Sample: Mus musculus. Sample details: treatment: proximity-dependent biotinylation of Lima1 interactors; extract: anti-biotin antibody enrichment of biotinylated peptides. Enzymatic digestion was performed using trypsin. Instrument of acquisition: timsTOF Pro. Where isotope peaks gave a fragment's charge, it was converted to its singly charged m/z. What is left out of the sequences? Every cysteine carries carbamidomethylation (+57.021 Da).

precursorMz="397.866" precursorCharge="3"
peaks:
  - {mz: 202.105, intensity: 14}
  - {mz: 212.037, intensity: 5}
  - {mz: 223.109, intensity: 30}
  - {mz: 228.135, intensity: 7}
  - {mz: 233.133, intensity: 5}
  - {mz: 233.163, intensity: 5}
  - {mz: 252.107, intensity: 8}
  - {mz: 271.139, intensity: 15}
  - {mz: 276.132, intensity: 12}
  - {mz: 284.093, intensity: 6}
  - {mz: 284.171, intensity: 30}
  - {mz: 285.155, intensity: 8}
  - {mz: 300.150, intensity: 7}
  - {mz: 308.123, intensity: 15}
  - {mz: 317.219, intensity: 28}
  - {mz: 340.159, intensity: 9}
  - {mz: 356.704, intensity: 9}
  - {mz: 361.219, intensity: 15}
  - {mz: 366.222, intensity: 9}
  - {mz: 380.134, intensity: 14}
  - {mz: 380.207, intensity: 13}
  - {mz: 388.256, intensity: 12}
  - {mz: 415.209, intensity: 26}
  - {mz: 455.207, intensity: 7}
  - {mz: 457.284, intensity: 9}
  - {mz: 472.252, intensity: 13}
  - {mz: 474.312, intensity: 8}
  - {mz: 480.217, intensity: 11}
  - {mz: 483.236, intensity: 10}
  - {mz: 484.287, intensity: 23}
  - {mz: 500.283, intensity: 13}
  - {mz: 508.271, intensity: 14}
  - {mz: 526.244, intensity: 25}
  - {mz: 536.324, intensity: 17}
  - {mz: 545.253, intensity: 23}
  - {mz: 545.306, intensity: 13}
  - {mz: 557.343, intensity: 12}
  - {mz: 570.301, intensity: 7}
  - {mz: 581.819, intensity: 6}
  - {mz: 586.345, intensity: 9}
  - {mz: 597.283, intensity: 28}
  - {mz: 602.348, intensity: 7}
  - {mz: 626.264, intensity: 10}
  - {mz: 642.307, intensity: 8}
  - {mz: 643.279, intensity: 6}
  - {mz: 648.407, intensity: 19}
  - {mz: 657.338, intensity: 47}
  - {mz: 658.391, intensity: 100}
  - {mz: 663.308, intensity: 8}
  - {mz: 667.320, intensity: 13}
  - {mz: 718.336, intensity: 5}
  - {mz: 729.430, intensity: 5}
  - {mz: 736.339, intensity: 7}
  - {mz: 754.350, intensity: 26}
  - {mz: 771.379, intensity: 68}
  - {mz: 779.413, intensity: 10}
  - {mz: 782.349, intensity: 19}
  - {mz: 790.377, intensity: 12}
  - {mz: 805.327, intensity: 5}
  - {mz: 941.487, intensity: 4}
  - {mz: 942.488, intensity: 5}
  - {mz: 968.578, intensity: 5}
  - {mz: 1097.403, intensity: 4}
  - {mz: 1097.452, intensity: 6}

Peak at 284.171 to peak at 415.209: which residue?
The interval measures 131.038 and matches methionine (M), residue mass 131.040.

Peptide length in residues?
Number of residues: 10.

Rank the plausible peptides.
SYGLNIEMHK
Match confidence: very strong
Lower-ranked matches: none

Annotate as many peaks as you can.
284.171 -> y2, 415.209 -> y3, 657.338 -> y5, 771.379 -> y6, 941.487 -> y8, 308.123 -> b3, 526.244 -> y4-H2O, 754.350 -> y6-NH3, 223.109 -> a2, 285.155 -> internal-GLN

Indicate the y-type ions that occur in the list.
y2, y3, y5, y6 and y8.

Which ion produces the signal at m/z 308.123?
The ion observed at m/z 308.123 is b3. It represents the first 3 residues (SYG), charge 1+.

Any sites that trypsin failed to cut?
Zero.